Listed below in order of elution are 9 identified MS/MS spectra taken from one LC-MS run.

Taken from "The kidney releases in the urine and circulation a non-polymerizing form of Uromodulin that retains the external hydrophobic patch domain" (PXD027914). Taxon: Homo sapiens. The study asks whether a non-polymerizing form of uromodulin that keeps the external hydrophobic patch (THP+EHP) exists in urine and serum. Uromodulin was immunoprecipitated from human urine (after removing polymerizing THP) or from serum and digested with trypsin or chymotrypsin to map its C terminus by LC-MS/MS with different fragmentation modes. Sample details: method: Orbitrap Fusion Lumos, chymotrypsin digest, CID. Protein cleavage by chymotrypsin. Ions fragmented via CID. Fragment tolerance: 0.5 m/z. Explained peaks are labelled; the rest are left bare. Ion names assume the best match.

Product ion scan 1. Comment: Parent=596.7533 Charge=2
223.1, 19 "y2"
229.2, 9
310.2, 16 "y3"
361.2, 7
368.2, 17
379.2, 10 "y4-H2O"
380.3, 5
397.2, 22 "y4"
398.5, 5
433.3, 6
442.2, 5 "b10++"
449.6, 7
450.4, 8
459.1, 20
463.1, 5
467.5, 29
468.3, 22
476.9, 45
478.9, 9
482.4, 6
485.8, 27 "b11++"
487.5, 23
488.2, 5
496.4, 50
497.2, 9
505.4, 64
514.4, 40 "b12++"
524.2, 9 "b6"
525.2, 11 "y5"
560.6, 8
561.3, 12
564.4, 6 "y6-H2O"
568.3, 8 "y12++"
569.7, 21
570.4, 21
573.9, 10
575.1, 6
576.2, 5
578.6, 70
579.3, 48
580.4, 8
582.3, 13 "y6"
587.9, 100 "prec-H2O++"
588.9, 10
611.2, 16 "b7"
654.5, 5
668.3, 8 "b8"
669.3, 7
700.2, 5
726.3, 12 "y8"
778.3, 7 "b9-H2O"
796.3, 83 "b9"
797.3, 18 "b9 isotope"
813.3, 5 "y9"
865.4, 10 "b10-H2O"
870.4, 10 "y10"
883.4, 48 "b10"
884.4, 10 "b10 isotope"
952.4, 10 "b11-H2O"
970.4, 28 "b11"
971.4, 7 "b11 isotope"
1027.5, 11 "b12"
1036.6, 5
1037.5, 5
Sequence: GQHGSGSGQSSGF
P(correct): 0.99
Next best: nothing close
Intensity explained: 49%
Neutral mass: 1191.492 Da

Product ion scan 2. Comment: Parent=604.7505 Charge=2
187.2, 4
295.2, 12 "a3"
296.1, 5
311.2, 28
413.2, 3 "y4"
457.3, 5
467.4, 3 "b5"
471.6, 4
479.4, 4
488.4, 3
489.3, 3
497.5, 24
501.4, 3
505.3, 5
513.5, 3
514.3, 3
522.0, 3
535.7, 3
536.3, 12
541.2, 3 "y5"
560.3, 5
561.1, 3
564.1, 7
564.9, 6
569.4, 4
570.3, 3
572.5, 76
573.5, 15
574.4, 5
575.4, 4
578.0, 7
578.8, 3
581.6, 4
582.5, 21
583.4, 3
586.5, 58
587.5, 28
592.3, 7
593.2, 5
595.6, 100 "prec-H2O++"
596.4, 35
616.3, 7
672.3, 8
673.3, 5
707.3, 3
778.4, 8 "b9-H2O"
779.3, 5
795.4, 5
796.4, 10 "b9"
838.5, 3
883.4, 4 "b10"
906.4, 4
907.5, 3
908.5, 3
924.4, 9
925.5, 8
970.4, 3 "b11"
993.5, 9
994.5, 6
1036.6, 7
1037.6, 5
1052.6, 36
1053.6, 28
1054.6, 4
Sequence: GQHGSGSGQSSGY
P(correct): 0.99
Next best: nothing close
Intensity explained: 21%
Neutral mass: 1207.486 Da

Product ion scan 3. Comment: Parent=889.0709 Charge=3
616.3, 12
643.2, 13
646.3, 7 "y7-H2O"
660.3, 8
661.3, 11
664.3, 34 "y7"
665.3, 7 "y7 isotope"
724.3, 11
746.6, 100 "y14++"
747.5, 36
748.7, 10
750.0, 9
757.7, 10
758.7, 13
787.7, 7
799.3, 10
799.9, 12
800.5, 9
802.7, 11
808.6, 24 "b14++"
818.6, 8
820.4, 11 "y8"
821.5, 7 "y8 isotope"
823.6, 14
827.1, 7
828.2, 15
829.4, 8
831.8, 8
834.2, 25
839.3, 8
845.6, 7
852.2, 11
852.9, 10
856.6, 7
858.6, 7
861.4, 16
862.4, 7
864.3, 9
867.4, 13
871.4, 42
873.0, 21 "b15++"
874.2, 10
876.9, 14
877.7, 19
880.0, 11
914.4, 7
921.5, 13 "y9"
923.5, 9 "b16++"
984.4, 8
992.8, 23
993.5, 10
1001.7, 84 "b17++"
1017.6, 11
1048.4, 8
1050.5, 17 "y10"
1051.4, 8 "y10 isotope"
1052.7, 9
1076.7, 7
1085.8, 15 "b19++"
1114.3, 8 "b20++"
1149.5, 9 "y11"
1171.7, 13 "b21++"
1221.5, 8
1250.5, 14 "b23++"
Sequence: QRDGEDQTQDTELVETRPAGDGTF
P(correct): 0.90
Next best: nothing close
Intensity explained: 42%
Neutral mass: 2664.191 Da

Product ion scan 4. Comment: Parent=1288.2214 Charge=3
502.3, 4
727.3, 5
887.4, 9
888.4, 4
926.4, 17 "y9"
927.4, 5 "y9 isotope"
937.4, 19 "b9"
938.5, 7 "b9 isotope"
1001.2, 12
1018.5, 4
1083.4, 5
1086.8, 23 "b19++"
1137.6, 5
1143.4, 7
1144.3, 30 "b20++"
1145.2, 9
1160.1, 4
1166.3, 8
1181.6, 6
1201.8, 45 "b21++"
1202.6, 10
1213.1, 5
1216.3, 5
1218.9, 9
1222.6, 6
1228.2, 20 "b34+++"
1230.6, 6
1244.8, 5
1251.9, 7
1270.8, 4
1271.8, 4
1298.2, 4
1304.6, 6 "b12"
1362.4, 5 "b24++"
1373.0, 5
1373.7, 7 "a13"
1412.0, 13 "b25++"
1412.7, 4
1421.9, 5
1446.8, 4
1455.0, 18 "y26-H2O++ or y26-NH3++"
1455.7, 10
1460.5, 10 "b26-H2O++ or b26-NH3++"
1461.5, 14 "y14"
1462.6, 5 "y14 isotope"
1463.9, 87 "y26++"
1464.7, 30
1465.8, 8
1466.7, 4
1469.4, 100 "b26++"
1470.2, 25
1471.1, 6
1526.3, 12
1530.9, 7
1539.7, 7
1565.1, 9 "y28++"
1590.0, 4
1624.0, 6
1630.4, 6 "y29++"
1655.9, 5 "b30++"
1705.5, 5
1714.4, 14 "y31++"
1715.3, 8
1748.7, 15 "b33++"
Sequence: SSFNPAMSDPNRPPC[+57.0215]RKNDDDSSFVDGTTNGGAWY
P(correct): 0.90
Next best: nothing close
Intensity explained: 61%
Neutral mass: 3861.642 Da

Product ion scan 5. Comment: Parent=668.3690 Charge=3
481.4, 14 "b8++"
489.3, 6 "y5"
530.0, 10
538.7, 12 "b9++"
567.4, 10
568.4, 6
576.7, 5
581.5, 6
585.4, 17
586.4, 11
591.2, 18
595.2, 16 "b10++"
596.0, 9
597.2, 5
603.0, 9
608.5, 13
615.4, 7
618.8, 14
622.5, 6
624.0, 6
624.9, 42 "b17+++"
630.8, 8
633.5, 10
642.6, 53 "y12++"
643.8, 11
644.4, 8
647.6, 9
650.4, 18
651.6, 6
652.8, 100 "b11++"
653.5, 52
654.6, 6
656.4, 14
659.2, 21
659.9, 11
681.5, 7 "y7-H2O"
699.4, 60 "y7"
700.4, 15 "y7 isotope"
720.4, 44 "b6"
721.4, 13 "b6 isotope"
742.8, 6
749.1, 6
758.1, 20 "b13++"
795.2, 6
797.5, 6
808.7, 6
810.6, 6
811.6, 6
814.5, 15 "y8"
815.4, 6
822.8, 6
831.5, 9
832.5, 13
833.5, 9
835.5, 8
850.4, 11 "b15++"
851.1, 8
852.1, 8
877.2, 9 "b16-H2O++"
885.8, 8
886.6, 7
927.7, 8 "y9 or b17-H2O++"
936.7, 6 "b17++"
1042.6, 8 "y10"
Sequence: HDRVPDLKDLDPIGKATL
P(correct): 0.99
Next best: nothing close
Intensity explained: 51%
Neutral mass: 2002.085 Da

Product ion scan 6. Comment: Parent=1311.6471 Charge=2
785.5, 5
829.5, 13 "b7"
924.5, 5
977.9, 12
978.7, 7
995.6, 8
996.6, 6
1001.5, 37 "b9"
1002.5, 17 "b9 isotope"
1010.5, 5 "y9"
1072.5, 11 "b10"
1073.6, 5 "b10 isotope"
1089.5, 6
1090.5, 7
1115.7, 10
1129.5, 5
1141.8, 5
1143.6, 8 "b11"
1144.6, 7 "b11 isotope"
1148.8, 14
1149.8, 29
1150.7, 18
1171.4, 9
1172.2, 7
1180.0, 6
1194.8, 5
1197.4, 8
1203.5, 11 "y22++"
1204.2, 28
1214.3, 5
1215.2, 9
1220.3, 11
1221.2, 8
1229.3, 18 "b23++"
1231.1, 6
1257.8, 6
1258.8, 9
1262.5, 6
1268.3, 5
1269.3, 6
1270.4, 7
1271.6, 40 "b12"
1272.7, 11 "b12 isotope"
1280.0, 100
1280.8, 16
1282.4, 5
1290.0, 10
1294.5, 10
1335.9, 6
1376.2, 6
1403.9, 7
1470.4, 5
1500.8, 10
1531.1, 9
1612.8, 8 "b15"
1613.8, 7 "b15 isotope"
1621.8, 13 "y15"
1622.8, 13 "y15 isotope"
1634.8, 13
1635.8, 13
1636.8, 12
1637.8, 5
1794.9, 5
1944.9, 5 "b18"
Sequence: TDTERLIGDAAKNQVAM[+15.9949]NPTNTVF
P(correct): 0.90
Next best: nothing close
Intensity explained: 31%
Neutral mass: 2621.280 Da

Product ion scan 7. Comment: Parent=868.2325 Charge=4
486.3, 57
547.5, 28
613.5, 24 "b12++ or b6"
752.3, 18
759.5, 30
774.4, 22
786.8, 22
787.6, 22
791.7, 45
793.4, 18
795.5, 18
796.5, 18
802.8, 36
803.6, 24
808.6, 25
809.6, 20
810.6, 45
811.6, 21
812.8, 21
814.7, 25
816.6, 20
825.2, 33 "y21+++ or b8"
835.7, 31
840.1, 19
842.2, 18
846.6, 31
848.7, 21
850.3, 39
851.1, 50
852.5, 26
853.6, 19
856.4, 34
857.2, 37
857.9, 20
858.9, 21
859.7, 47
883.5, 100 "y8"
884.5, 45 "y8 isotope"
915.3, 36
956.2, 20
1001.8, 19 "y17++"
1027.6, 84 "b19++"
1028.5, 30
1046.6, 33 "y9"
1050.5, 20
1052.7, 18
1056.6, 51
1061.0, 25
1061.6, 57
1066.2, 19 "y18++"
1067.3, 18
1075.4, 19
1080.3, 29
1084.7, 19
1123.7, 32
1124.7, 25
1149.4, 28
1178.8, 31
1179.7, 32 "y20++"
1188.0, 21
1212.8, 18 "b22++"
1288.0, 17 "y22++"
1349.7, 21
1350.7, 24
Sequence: AREGAKVIATDINESKLQELEKYPGIQTRVL
P(correct): 0.90
Next best: nothing close
Intensity explained: 22%
Neutral mass: 3468.901 Da

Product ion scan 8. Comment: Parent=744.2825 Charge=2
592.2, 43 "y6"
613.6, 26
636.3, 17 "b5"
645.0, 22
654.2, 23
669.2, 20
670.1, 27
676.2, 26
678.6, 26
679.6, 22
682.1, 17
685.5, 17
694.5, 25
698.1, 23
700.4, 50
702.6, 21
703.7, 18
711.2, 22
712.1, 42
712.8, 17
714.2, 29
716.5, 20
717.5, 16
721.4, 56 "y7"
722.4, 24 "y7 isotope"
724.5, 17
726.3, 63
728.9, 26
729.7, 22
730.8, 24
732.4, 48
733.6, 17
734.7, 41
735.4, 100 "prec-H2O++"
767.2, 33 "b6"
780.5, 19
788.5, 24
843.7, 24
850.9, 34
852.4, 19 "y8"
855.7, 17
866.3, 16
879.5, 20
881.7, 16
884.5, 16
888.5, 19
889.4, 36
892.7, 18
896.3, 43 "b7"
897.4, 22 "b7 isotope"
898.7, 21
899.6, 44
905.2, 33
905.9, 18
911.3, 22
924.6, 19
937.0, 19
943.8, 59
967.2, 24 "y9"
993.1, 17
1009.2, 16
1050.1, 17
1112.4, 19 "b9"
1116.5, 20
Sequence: NVFC[+57.0215]DMETDGGGW
P(correct): 0.90
Next best: nothing close
Intensity explained: 23%
Neutral mass: 1486.550 Da

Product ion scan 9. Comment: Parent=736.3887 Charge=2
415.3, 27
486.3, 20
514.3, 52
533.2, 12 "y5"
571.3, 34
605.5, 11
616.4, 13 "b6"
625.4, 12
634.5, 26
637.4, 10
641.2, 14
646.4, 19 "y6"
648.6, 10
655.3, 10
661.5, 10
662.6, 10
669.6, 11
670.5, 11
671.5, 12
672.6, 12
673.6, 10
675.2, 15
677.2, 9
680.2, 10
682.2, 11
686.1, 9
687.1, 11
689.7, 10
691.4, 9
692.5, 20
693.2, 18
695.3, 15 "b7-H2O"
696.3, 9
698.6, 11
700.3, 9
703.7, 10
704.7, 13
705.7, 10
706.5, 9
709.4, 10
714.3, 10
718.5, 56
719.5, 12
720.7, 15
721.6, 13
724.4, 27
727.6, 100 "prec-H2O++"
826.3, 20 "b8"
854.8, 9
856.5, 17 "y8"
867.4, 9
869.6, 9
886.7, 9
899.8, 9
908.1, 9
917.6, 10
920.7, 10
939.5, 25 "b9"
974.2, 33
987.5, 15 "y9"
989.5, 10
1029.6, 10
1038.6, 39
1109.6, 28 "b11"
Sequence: NNGAKMPILGLGTW
P(correct): 0.90
Next best: nothing close
Intensity explained: 25%
Neutral mass: 1470.763 Da